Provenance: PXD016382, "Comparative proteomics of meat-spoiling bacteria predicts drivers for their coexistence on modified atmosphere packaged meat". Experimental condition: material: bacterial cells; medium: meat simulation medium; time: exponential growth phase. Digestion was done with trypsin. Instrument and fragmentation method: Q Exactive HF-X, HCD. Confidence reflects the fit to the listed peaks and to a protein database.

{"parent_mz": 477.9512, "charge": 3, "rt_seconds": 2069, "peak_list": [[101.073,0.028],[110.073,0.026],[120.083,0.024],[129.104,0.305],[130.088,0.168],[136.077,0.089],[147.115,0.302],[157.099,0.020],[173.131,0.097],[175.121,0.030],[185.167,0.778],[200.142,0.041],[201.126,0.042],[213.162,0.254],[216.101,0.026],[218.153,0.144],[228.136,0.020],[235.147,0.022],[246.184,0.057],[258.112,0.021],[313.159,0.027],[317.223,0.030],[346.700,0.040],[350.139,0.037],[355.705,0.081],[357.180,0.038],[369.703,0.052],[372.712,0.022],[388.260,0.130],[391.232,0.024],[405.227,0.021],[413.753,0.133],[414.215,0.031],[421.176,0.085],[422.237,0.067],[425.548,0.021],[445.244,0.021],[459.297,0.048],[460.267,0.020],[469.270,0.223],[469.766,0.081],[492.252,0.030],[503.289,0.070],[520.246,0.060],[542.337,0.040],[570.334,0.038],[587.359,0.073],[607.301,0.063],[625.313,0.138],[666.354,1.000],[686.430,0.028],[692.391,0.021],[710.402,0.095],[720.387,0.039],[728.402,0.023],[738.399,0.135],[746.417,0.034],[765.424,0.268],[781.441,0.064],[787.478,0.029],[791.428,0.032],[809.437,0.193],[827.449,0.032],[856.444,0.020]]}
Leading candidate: TKTNISTVQAQLK (very strong)
Elemental formula: C61H110N18O21
Mass error: +15.7 ppm
Explained intensity: 20%
Protein: Isoprenyl transferase (KII88_07395, A0AB35G095)
Residues: 6-18
Order taken from the database: T1-N4, I5-S6, Q11-L12
Peak annotations: 101.07 = imm Q, 129.10 = y1-H2O, 130.09 = y1-NH3, 147.12 = y1, 157.10 = b3-H2O²⁺, 388.26 = y3, 445.24 = b4, 459.30 = y4, 570.33 = y5-NH3, 587.36 = y5, 686.43 = y6, 728.40 = b7-H2O, 746.42 = b7, 787.48 = y7